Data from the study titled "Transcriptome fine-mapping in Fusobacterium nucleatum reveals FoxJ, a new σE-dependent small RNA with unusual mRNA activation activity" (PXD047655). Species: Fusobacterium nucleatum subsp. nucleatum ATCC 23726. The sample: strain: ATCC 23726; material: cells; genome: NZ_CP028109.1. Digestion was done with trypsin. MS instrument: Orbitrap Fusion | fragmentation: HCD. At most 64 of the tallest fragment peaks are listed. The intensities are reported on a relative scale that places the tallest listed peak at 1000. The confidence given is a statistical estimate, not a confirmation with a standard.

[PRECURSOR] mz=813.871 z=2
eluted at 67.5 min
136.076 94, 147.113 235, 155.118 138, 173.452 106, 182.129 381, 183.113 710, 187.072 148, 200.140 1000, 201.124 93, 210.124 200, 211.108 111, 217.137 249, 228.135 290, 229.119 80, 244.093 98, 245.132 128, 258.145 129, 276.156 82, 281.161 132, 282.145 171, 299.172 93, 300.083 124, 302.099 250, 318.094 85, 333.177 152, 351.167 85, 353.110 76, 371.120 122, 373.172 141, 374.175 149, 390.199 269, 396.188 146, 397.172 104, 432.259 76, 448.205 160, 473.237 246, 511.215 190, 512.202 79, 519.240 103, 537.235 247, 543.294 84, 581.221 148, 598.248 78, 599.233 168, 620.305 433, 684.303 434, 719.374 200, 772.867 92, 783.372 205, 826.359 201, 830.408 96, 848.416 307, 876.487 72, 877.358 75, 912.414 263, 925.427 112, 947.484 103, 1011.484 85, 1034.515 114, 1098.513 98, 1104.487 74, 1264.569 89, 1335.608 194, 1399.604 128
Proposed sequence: QVADDSVEVFM[+15.9949]NEK - near certain
PTMs: oxidation on M11 | Elemental formula: C68H107N17O27S | Matched intensity: 70% | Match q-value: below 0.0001 | Protein match: Electron transfer flavoprotein subunit beta/FixA family protein (PSR69_08540, A0AAX3MAN5) | Neutral mass: 1625.727 Da | Order not shown by the fragments: Q1-V2
Peaks accounted for:
mz,ion
147.11,y1
187.07,int AD
200.14,a2
201.12,int VE-CO
210.12,b2-H2O
211.11,b2-NH3
228.14,b2
229.12,int VE
244.09,int NE
258.15,y2-H2O
276.16,y2
281.16,b3-H2O
282.15,b3-NH3
299.17,b3
300.08,int DDS-H2O
302.10,int ADD
318.09,int DDS
373.17,y3-NH3
390.20,y3
396.19,b4-H2O
397.17,b4-NH3
473.24,y4-CH4SO
511.22,b5-H2O
512.20,b5-NH3
537.24,y4
598.25,b6-H2O
599.23,b6-NH3
620.31,y5-CH4SO
684.30,y5
719.37,y6-CH4SO
783.37,y6
826.36,b8-H2O
848.42,y7-CH4SO
912.41,y7
925.43,b9-H2O
947.48,y8-CH4SO
1011.48,y8
1034.52,y9-CH4SO
1098.51,y9
1264.57,y11-CH4SO
1335.61,y12-CH4SO
1399.60,y12